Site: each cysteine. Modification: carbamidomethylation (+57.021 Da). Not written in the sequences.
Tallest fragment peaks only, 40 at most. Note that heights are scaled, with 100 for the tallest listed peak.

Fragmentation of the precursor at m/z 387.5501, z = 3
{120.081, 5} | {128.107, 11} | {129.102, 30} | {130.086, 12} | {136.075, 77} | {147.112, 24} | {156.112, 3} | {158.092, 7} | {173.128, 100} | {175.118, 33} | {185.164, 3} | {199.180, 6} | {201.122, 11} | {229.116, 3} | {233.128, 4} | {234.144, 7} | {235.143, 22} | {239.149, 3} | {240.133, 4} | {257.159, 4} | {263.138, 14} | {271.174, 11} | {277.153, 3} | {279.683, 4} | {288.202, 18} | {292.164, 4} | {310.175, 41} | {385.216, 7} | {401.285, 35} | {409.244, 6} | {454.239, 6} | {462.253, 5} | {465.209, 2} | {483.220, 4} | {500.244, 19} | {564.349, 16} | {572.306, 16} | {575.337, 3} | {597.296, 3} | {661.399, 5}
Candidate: KQQDPYLLR
Estimated probability: 99%
Calculated monoisotopic mass: 1159.6350 Da | Explained intensity: 43% | Source protein: Transducin beta-like protein 2 (Tbl2, Q9R099) | Residues: 310-318 | Neutral mass: 1159.628 Da
Explained peaks: 175.118 y1, 288.202 y2, 401.285 y3, 564.349 y4, 661.399 y5, 257.159 b2, 385.216 b3, 500.244 b4, 597.296 b5, 158.092 y1-NH3, 271.174 y2-NH3, 239.149 b2-H2O, 240.133 b2-NH3, 120.081 b2-H2O++, 483.220 b4-NH3, 277.153 int YL, 136.075 immonium Y

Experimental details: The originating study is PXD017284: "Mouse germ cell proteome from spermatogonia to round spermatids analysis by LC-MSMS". organism=Mus musculus. Sample conditions: material: male germ cells; fraction: fraction 3. Digested with trypsin. Instrument used: Q Exactive HF. Fragmentation used: HCD.